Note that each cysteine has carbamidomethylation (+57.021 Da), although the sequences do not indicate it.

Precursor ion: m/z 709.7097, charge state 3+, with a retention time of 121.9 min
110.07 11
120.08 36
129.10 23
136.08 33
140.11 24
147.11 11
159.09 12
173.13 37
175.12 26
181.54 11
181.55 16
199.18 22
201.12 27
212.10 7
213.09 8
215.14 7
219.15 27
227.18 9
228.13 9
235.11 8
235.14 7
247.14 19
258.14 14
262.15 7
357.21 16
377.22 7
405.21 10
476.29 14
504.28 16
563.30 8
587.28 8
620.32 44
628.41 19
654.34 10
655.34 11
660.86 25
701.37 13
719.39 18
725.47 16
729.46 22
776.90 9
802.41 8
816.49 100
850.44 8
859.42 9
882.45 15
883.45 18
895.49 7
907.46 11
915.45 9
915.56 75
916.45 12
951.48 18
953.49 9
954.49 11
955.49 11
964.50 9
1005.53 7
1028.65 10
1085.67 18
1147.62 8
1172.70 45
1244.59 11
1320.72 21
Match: TVINFTMPNTIK(prop)HYVHR
P(correct): 0.35
Also possible: something else 0.65
Matched peaks:
Imm-H	110.07
Imm-F	120.08
Imm-Y	136.08
a2	173.13
y1	175.12
b2	201.12
y10++	660.86
y12++	776.90
y13++	850.44
y6	895.49
y14++	907.46
y15-NH3++	955.49
y10	1320.72

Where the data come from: Species listed for the study: Escherichia coli and Homo sapiens. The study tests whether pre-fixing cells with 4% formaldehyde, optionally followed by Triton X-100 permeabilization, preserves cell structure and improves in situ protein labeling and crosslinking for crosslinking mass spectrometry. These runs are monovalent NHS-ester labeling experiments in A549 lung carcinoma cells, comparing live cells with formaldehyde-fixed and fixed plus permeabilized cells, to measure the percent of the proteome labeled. Live, formaldehyde-fixed or fixed+permeabilized A549 cells labeled with 1 mM NHS ester for 30 min, Tris-quenched, formaldehyde reversed by boiling, SP3 cleanup, trypsin digest, C18 ZipTip; nanoLC C18 50 cm, Orbitrap Eclipse DDA stepped HCD. Sample conditions: strain: A549; material: cells; treatment: 4% formaldehyde fixation; dose: 1 mM labeling reagent; time: 30 min labeling; medium: Ham's F-12K with 10% FBS. Digestion: trypsin. Mass spectrometer: Orbitrap Eclipse. Fragmentation method: HCD.